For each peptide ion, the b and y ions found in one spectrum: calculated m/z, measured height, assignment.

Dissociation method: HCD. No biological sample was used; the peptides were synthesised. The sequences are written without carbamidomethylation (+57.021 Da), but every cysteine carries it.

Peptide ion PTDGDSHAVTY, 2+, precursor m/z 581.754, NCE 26
182.081|20 y1 / 199.108|27 b2 / 283.129|93 y2 / 314.135|8 b3
355.641|24 b7++ / 382.197|6 y3 / 391.159|96 b8++ / 440.693|99 b9++
453.234|2 y4 / 482.704|16 y9++ / 486.183|13 b5 / 491.217|100 b10++
533.228|1 y10++ / 590.293|3 y5 / 677.325|9 y6 / 710.274|16 b7
781.311|35 b8 / 792.352|2 y7 / 849.374|10 y8 / 880.380|79 b9
964.401|45 y9 / 981.427|12 b10 / 1065.448|38 y10

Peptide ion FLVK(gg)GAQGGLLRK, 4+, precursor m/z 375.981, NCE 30
147.113|9 y1 / 261.160|44 b2 / 265.195|4 y4++ / 293.705|21 y5++
301.687|4 b4++ / 303.214|15 y2 / 322.216|30 y6++ / 386.245|12 y7++
414.254|12 y11+++ / 416.298|46 y3 / 421.764|6 y8++ / 450.275|61 y9++
529.382|16 y4 / 571.344|22 y10++ / 586.404|21 y5 / 620.878|6 y11++
643.425|100 y6 / 771.484|17 y7 / 842.521|7 y8 / 899.542|21 y9

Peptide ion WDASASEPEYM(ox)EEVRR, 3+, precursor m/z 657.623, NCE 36
175.119|60 y1 / 302.114|57 b2 / 331.220|5 y2 / 373.151|19 b3
430.288|17 y3 / 499.740|14 y7++ / 559.331|14 y4 / 612.788|100 y9++
677.309|10 y10++ / 688.374|5 y5 / 720.825|45 y11++ / 756.343|38 y12++
799.859|50 y13++ / 835.378|79 y14++ / 892.891|43 y15++ / 1224.568|5 y9

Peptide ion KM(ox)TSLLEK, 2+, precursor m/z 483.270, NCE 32
147.113|100 y1 / 276.155|33 y2 / 377.185|7 b3 / 389.239|24 y3
502.324|13 y4 / 577.301|27 b5 / 589.356|20 y5 / 690.403|87 y6
819.428|27 b7 / 837.439|62 y7